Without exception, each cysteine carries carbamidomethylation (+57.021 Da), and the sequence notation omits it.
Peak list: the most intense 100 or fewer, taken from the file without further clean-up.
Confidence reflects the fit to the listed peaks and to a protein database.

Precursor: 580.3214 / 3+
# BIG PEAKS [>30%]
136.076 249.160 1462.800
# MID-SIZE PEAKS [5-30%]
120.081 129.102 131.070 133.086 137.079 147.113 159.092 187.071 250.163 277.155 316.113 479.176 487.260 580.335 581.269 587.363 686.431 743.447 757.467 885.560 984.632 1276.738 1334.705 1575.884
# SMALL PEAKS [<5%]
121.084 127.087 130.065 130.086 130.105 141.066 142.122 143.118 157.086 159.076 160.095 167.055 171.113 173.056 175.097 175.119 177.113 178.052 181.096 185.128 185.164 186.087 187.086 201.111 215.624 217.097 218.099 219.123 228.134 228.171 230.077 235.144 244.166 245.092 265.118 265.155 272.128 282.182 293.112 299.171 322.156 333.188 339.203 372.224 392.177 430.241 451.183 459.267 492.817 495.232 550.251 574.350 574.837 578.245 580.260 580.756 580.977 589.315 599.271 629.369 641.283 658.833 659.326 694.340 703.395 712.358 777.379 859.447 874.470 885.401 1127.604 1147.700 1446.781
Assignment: YLGEEYVKAVGNLRK, probability 0.99
Explained intensity: 66%; Cleavages seen: 11 of 14; Protein match: Serotransferrin (TF, P02787); Protein's organism: Homo sapiens; Neutral mass: 1737.942 Da
Peak identities: 129.102 y(1)-18, 130.086 y(1)-17, 130.105 y(1)-18 M+1, 136.076 Y immonium, 137.079 Y immonium M+1, 143.118 internal LG-28, 147.113 y(1), 159.076 internal GE-28, 171.113 internal LG, 187.071 internal GE, 228.134 internal NL, 228.171 internal VK, 249.160 a(2), 250.163 a(2) M+1, 265.118 internal EY-28, 277.155 b(2), 293.112 internal EY, 316.113 internal GEE, 479.176 internal GEEY, 492.817 y(9)^2+, 574.350 y(10)^2+, 587.363 y(5), 686.431 y(6), 703.395 y(12)^2+, 757.467 y(7), 885.560 y(8), 984.632 y(9), 1147.700 y(10), 1276.738 y(11), 1462.800 y(13), 1575.884 y(14)

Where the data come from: Biological source: Homo sapiens. Sample conditions: material: cerebrospinal fluid. The protease used was trypsin. Acquisition instrument: Q Exactive. Fragment peaks have been charge-reduced to 1+ wherever their charge could be determined.